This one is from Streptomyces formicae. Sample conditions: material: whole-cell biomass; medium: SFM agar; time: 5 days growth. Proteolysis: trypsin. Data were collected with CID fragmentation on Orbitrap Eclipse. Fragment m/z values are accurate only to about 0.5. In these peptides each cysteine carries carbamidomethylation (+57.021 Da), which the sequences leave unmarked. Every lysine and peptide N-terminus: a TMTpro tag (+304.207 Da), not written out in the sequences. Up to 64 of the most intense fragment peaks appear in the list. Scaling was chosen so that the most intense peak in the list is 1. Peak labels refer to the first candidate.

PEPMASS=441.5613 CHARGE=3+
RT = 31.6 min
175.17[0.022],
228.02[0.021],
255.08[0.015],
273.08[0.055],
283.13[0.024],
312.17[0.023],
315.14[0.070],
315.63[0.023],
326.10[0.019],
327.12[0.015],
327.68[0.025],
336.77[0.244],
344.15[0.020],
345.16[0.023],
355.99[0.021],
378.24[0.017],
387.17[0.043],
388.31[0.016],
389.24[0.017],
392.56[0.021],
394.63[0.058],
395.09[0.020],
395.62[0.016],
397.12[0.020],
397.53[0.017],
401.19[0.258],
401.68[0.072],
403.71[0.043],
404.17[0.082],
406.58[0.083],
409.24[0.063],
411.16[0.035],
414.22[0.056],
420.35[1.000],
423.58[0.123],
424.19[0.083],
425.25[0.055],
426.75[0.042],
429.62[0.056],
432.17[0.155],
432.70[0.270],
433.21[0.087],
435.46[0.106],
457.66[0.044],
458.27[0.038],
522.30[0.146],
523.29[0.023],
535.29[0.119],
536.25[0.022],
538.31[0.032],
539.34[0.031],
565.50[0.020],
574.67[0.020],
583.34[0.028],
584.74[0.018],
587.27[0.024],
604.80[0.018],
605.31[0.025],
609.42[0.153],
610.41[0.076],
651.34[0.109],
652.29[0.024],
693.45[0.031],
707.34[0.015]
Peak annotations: 175.17 -> y1, 336.77 -> b3^2, 401.19 -> b4^2, 409.24 -> y3, 522.30 -> y4, 523.29 -> y4 iso1, 535.29 -> b2, 536.25 -> b2 iso1, 651.34 -> y5, 652.29 -> y5 iso1
Interpretation: TEHELSM[Oxidation]R (prob. 99%)
Error: -0.0 ppm
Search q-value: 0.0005
Source protein: NTP pyrophosphohydrolase MazG putative catalytic core domain-containing protein (KY5_2578, A0A291Q7U5)
Residues: 23-30